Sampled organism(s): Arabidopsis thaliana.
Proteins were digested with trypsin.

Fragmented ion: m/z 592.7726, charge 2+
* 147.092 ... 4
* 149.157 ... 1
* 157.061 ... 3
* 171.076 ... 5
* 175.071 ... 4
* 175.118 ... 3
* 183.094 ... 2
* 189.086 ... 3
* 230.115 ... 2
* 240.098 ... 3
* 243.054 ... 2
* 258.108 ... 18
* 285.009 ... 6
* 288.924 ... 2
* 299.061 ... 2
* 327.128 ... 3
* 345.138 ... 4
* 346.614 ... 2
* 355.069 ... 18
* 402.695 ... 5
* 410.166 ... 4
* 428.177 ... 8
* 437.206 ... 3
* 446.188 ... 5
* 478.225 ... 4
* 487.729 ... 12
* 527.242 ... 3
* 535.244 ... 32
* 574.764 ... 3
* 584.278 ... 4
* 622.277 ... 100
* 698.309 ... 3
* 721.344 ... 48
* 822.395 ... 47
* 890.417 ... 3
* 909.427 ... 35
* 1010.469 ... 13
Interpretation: SSTSTVSGSSER, near certain
Mods: none; Monoisotopic mass: 1183.5317 Da; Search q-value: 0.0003
Identified fragments: y1 at 175.118 | y4 at 478.225 | y5 at 535.244 | y6 at 622.277 | y7 at 721.344 | y8 at 822.395 | y9 at 909.427 | y10 at 1010.469 | b2 at 175.071 | y8-18^2 at 402.695 | b2-18 at 157.061 | b3-18 at 258.108 | b4-18 at 345.138 | b5-18 at 446.188 | int. ST-18 at 171.076 | int. ST at 189.086